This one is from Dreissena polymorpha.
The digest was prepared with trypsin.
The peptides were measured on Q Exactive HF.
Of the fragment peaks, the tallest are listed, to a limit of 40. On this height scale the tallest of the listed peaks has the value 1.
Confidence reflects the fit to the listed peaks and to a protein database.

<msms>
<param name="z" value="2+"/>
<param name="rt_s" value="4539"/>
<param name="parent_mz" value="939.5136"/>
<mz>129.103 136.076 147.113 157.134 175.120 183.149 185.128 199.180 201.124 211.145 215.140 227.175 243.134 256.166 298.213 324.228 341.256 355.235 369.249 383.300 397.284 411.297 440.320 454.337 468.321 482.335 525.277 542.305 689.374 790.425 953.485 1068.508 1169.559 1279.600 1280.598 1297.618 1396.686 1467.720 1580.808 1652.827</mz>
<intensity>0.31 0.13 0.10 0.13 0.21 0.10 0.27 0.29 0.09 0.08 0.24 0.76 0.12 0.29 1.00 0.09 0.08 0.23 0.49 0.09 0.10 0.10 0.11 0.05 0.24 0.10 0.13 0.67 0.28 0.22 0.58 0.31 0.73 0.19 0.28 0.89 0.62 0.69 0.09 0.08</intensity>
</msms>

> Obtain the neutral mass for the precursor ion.
Neutral mass = 2 × (m/z − 1.00728) = 1877.013 Da.

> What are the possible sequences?
LLAIAVQTDYTFPAAQR (prob. 0.99)

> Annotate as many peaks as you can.
136.076 is Y immonium | 157.134 is internal LA-CO | 175.120 is y1 | 185.128 is internal LA | 199.180 is a2 | 227.175 is b2 | 256.166 is internal AIA | 298.213 is b3 | 355.235 is internal AIAV | 369.249 is internal LAIA | 383.300 is a4 | 411.297 is b4 | 454.337 is a5 | 482.335 is b5 | 525.277 is y5-NH3 | 542.305 is y5 | 689.374 is y6 | 790.425 is y7 | 953.485 is y8 | 1068.508 is y9 | 1169.559 is y10 | 1279.600 is y11-H2O | 1280.598 is y11-NH3 | 1297.618 is y11 | 1396.686 is y12 | 1467.720 is y13 | 1580.808 is y14

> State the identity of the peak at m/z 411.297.
The peak at m/z 411.297 is b4: the first 4 residues (LLAI), charge 1+.

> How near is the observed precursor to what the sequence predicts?
The deviation from the calculated m/z of 939.5096 is +4.2 ppm.